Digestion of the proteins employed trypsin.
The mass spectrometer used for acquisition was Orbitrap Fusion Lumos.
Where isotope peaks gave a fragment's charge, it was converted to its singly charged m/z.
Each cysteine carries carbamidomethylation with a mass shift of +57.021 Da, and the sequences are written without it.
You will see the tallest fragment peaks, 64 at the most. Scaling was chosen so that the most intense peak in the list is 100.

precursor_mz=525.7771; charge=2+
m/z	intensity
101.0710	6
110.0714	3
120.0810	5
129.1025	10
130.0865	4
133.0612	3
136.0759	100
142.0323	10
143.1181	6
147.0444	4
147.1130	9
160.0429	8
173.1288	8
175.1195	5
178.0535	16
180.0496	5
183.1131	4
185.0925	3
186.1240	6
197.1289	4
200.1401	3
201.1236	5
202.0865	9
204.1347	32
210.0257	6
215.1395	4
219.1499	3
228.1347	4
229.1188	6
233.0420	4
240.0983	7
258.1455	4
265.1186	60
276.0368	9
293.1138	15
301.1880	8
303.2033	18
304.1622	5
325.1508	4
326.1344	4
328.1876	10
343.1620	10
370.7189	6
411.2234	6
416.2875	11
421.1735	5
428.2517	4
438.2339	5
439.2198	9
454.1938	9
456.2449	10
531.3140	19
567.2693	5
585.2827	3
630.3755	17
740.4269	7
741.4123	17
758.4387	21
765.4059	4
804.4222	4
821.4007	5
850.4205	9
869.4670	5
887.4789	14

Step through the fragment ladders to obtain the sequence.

The precursor at m/z 525.7771, charge 2+, has a neutral mass of 1049.540 Da.

The y series is read from the C-terminus and starts from water plus a proton (19.018):
y1 147.1130: +128.0952 = K
y2 204.1347: +57.0217 = G
y3 303.2033: +99.0686 = V
y4 416.2875: +113.0842 = L/I
y5 531.3140: +115.0265 = D
y7 758.4387: +227.1247 = a gap (could be A + R, or L/I + N, or Q + V, in either order)
y8 887.4789: +129.0402 = E
Difference between MH+ and the last y ion: 163.07 = Y

b fragments, read from the N-terminus, starting with one proton (1.007):
b2 293.1138: +292.1065 = a gap (could be E + Y, in either order)
b3 421.1735: +128.0597 = Q

From b 421.1735, y 531.3140 and the neutral mass: 99.07 = V

The peptide that matches is YEQVDLVGK, with a calculated mass of 1049.539 Da. Caveat: nothing in these steps tells L from I.

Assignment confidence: 0.99
Assigned peaks: imm Q = 101.0710; y(1)-H2O = 129.1025; y(1)-NH3 = 130.0865; imm Y = 136.0759; y(1) = 147.1130; y(2)-H2O = 186.1240; internal-QV-CO = 200.1401; internal-DL-CO = 201.1236; y(2) = 204.1347; internal-QV = 228.1347; internal-DL = 229.1188; a(2) = 265.1186; b(2) = 293.1138; y(3) = 303.2033; internal-VDL = 328.1876; internal-QVD = 343.1620; y(7)-H2O++ = 370.7189; y(4) = 416.2875; b(3) = 421.1735; internal-QVDL = 456.2449; y(5) = 531.3140; y(7)-H2O = 740.4269; y(7)-NH3 = 741.4123; y(7) = 758.4387; y(8)-H2O = 869.4670; y(8) = 887.4789